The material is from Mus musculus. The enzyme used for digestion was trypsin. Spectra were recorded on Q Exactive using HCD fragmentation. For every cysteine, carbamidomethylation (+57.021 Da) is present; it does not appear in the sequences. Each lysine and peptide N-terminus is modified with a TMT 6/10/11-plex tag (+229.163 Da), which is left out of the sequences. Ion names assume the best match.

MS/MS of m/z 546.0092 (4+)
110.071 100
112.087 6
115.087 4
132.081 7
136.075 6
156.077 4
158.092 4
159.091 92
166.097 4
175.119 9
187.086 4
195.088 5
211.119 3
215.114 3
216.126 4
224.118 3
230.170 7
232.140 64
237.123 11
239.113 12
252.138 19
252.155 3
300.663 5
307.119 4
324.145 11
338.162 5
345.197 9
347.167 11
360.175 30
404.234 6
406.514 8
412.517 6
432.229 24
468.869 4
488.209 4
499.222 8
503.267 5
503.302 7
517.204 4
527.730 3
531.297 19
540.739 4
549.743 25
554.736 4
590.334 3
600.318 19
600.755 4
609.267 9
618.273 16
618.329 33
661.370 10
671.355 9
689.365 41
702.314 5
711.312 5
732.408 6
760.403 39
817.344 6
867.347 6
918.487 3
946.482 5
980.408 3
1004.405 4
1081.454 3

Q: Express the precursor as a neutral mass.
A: 2180.008 Da; that is (m/z − 1.00728) times 4.

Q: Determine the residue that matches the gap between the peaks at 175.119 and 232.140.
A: Here the gap is 57.021, a match for glycine (G) with its residue mass of 57.021.

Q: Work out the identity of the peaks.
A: y1 +R at 175.119; y2 +G at 232.140; y3 +D at 347.167; y4 +R at 503.267; y4^2 at 252.138; y6^2 +TD at 360.175; y8^2 +YD at 499.222; y9^2 +T at 549.743; y10^2 +H at 618.273; y10^3 at 412.517; y11^2 +W at 711.312; b1 +D at 345.197; b2 +S at 432.229; b3 +V at 531.297; b4 +S at 618.329; b5 +A at 689.365; b6 +A at 760.403; b7 +W at 946.482; y1-NH3 at 158.092; y2-NH3 at 215.114; y6-NH3 at 702.314; y7-NH3 at 817.344; y8-NH3 at 980.408; y9-NH3 at 1081.454; y9-H2O^2 at 540.739; y10-H2O^2 at 609.267; b4-H2O at 600.318; b5-H2O at 671.355; a2 at 404.234; a3 at 503.302; a4 at 590.334; a5 at 661.370; a6 at 732.408; a7 at 918.487; int HT-CO at 211.119; int HT at 239.113; int WH at 324.145; int DTDR at 488.209; int HTYD at 517.204; imm. H at 110.071; imm. R-NH3 at 112.087; imm. Y at 136.075; imm. W at 159.091; cleaved tag at 230.170

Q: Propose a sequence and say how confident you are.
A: DSVSAAWHTYDTDRDGR
Reliability: confident
Also possible: none found

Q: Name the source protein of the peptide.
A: Reticulocalbin-3 (Rcn3, Q8BH97), residues 116 to 132.

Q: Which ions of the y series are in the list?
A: y1, y2, y3, y4, y6, y8, y9, y10 and y11.